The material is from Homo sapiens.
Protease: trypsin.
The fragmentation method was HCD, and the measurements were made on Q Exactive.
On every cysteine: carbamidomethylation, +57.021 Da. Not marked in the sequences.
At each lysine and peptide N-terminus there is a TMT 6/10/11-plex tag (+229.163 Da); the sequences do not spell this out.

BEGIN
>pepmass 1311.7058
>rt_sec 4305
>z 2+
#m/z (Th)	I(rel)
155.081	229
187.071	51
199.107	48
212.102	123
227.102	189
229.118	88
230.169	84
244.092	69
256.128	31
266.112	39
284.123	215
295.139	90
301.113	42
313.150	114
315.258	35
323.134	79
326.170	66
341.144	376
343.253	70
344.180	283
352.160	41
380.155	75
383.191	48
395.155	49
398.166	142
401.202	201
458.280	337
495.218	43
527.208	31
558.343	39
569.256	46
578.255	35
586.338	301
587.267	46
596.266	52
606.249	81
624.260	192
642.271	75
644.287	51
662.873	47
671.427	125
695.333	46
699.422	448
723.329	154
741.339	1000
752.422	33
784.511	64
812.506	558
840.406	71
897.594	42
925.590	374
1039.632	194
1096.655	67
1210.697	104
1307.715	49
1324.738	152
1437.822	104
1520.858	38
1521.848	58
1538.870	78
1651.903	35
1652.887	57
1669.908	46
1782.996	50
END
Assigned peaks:
344.180: y3
401.202: y4
587.267: y6
644.287: y7
741.339: y8
840.406: y9
343.253: b1
458.280: b2
586.338: b3
699.422: b4
812.506: b5
925.590: b6
1039.632: b7
1096.655: b8
1210.697: b9
1324.738: b10
1437.822: b11
1538.870: b12
1669.908: b13
1782.996: b14
229.118: y2-H2O
326.170: y3-H2O
383.191: y4-H2O
569.256: y6-H2O
723.329: y8-H2O
1307.715: b10-NH3
1520.858: b12-H2O
1521.848: b12-NH3
1651.903: b13-H2O
1652.887: b13-NH3
315.258: a1
558.343: a3
671.427: a4
784.511: a5
897.594: a6
155.081: PG internal
187.071: GE internal
199.107: PE-CO internal
212.102: PGG internal
227.102: PE internal
244.092: DQ internal
266.112: EGP-H2O internal
284.123: EGP internal
301.113: GGEG internal
341.144: PGGE internal
398.166: PGGEG internal
495.218: PGGEGP internal
230.169: whole tag
Leading candidate: LDQILLNGNNITMLVPGGEGPEV
Reliability: very strong
PTMs: only the fixed ones
Share of listed intensity explained: 87%
Backbone bonds with an ion: 19 of 22
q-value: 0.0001
Precursor neutral mass: 2621.397 Da
Order not shown by the fragments: G18-E19, P21-V23